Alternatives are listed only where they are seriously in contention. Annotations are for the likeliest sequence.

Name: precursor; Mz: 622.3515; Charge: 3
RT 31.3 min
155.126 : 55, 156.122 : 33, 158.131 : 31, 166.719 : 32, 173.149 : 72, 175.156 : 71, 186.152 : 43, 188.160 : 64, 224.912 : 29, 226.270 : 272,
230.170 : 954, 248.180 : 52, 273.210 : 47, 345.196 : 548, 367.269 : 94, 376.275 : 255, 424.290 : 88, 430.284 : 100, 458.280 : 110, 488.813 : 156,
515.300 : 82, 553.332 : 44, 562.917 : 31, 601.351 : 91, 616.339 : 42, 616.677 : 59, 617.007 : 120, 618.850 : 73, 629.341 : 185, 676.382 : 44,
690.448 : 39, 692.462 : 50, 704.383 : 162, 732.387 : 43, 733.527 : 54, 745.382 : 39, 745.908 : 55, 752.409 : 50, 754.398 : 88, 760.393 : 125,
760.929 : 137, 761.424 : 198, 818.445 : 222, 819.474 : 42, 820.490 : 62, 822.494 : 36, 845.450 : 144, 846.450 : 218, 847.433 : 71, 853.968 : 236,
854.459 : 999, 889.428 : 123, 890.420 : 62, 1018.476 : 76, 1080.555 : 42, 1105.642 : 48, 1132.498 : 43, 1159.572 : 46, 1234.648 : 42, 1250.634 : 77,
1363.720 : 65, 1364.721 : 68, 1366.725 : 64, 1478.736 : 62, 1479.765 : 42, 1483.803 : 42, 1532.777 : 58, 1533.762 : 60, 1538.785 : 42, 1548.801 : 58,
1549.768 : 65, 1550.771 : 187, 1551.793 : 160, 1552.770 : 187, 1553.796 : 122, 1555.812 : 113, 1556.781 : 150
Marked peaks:
m/z 376.275: y1
m/z 733.527: y2
m/z 367.269: y2++
m/z 424.290: y3++
m/z 488.813: y4++
m/z 1105.642: y5
m/z 553.332: y5++
m/z 618.850: y6++
m/z 704.383: y8++
m/z 760.929: y9++
m/z 345.196: b1
m/z 458.280: b2
m/z 515.300: b3
m/z 629.341: b4
m/z 760.393: b5
m/z 889.428: b6
m/z 1018.476: b7
m/z 1132.498: b8
m/z 745.382: b9++
m/z 752.409: y9-NH3++
m/z 430.284: a2
m/z 601.351: a4
m/z 732.387: a5
m/z 616.339: precursor-H2O+++
m/z 616.677: precursor-NH3+++
m/z 230.170: tag ion
m/z 617.007: precursor-NH3+++ isotope
m/z 761.424: y9++ isotope
Ranked matches:
  [TMT6plex]-DLGNMEENK[TMT6plex]K[TMT6plex] (very high, 99%)
Formula: C71[13C]12H140N17[15N]3O25S
Monoisotopic mass: 1864.0333 Da
Intensity explained: 45%
Backbone bonds with an ion: 9 of 9
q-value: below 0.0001
Organism: Homo sapiens
Observed mass: 1864.033 Da
Stretches of unproven order: none

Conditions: Biological source: Homo sapiens. Experimental condition: strain: SaOS-2; material: osteosarcoma cells; tmt mix: MST4 overexpression and empty vector control, three replicates each. Digestion was done with trypsin. Fragmentation by HCD; spectra measured on Orbitrap Fusion.